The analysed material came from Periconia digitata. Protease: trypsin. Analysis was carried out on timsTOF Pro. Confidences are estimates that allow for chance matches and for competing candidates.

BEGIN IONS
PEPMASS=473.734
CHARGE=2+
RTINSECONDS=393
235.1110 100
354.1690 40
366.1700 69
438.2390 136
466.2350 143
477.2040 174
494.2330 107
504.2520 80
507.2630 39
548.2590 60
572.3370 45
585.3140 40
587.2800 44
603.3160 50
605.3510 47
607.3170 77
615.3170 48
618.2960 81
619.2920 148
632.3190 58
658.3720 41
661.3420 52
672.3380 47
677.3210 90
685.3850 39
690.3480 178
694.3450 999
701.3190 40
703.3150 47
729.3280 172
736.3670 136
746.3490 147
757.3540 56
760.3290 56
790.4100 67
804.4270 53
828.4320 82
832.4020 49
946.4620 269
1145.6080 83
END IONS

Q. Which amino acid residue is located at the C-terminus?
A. The residue is histidine (H).

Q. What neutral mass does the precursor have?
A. 945.453 Da, which is the difference m/z − 1.00728 multiplied by 2.

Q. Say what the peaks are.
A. 694.3450 (b6+), 729.3280 (y6-NH3+), 746.3490 (y6+), 466.2350 (b4+), 494.2330 (QHID internal), 677.3210 (b6-NH3+), 618.2960 (y5+)

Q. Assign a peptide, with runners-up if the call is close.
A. SLQHIDPH
ID confidence: 0.95
Also possible: none in contention

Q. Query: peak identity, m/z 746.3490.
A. The m/z 746.3490 peak is y6+, meaning the last 6 residues (QHIDPH), charge 1+.